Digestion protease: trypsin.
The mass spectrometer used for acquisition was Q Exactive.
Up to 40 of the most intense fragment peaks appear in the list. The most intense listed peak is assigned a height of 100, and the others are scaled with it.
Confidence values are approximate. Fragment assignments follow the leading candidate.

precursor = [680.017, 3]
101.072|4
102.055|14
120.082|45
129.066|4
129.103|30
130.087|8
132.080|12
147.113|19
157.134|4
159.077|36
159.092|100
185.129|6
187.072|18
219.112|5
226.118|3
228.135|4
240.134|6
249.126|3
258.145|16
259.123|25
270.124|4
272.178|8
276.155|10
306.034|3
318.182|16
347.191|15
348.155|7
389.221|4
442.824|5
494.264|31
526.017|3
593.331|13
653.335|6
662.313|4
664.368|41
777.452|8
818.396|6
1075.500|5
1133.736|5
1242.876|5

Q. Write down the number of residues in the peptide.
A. 17 amino acid residues.

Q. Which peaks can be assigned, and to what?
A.
* 147.113 = y1 +K
* 276.155 = y2 +E
* 347.191 = y3 +A
* 494.264 = y4 +F
* 593.331 = y5 +V
* 664.368 = y6 +A
* 777.452 = y7 +I
* 187.072 = b2 +DA
* 818.396 = b7
* 1075.500 = b9 +EQ
* 129.103 = y1-H2O
* 130.087 = y1-NH3
* 258.145 = y2-H2O
* 653.335 = b6-H2O
* 159.077 = a2
* 157.134 = internal AL-CO
* 185.129 = internal AL
* 219.112 = internal FA
* 228.135 = internal LN
* 318.182 = internal AVF
* 348.155 = internal FAE
* 389.221 = internal AVFA
* 101.072 = immonium Q
* 102.055 = immonium E
* 120.082 = immonium F
* 159.092 = immonium W

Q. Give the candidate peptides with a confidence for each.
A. DALNKEFEQWIAVFAEK, firm